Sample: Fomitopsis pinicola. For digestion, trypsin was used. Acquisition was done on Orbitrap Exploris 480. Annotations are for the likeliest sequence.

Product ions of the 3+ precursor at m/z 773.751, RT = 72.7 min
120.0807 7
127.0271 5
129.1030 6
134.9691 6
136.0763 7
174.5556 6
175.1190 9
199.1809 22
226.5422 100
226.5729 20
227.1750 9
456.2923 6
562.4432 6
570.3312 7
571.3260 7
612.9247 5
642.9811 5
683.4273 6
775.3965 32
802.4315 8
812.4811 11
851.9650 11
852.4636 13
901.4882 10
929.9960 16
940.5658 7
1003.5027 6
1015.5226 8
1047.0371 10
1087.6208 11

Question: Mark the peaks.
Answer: 175.1190: y(1) +R, 456.2923: y(4) +PAI, 570.3312: y(5) +N, 683.4273: y(6) +I, 940.5658: y(8) +KE, 1087.6208: y(9) +F, 802.4315: y(14)++, 851.9650: y(15)++ +V, 901.4882: y(16)++ +V, 929.9960: y(17)++ +G, 1003.5027: y(18)++ +M[+15.9949], 1047.0371: y(19)++ +S, 227.1750: b(2) +LL, 199.1809: a(2), 120.0807: Imm-F, 852.4636: y(15)++ 13C

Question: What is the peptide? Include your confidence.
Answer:
1. LLSM[+15.9949]GVVQDSSVFKEINPAIR (prob. 0.99)

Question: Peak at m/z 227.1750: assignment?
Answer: m/z 227.1750, ion b(2), the first 2 residues (LL), charge 1+.

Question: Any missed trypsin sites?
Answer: 1 left uncut: after K14.